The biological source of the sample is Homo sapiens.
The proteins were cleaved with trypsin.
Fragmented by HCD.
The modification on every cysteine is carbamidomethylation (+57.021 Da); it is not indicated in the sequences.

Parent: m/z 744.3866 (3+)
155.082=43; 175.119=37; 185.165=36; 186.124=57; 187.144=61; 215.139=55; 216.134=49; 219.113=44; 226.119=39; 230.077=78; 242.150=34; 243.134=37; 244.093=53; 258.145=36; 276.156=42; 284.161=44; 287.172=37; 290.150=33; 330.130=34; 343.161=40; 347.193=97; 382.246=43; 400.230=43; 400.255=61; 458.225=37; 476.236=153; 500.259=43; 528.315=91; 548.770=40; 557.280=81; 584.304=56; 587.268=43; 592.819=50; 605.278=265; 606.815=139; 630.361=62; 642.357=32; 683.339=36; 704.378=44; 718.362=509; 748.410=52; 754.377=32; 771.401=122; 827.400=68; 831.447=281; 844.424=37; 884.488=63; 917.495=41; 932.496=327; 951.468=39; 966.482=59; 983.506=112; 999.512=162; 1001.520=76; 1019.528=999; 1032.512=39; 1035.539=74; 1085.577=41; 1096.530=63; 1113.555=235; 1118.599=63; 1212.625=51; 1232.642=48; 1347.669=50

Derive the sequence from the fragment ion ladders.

Precursor m/z = 744.3866, charge = 3+, neutral mass = 2230.138 Da.

y series from the C-terminal end, starting value H2O + H+ (19.018):
y2 276.156: +257.138 = a mass that would fit E + K, or R + T
y3 347.193: +71.037 = A
y4 476.236: +129.043 = E
y5 605.278: +129.042 = E
y6 718.362: +113.084 = L/I
y7 831.447: +113.085 = L/I
y8 932.496: +101.049 = T
y9 1019.528: +87.032 = S
y10 1118.599: +99.071 = V
y11 1232.642: +114.043 = N
y12 1347.669: +115.027 = D
Last y -> MH+ (whole peptide): 883.48 = an unread stretch

From the N-terminus, the b series, with one proton (1.007) as its origin:
b ion 287.172: +286.165 = an unread stretch
b ion 400.255: +113.083 = L/I
b ion 528.315: +128.060 = Q
b ion 642.357: +114.042 = N
b ion 771.401: +129.044 = E
b ion 884.488: +113.087 = L/I
b ion 999.512: +115.024 = D
b ion 1113.555: +114.043 = N
b ion 1212.625: +99.070 = V

That gives <gap 286.165>LQNELDNVSTLLEEA<gap 257.138>; these steps do not settle the rest. Mass does not tell L from I, so L stands for either.

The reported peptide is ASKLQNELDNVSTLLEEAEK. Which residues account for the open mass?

- ASK: calculated 286.164, observed 286.165
- EK: calculated 257.138, observed 257.138
Whole peptide: calculated 2230.133 Da, measured 2230.138.

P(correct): 99%
Identified fragments: y2 = 276.156; y3 = 347.193; y4 = 476.236; y5 = 605.278; y6 = 718.362; y7 = 831.447; y8 = 932.496; y9 = 1019.528; y10 = 1118.599; y11 = 1232.642; y12 = 1347.669; b3 = 287.172; b4 = 400.255; b5 = 528.315; b6 = 642.357; b7 = 771.401; b8 = 884.488; b9 = 999.512; b9 2+ = 500.259; b10 = 1113.555; b10 2+ = 557.280; b11 = 1212.625; b11 2+ = 606.815; y2-H2O = 258.145; y4-H2O = 458.225; y5-H2O = 587.268; y9-H2O = 1001.520; b4-H2O = 382.246; b7-NH3 = 754.377; b10-NH3 = 1096.530; b10-NH3 2+ = 548.770; TL-CO internal = 187.144; TL internal = 215.139; SK internal = 216.134; DN internal = 230.077; LQ internal = 242.150; EL internal = 243.134; NE internal = 244.093; EEA internal = 330.130; LDN internal = 343.161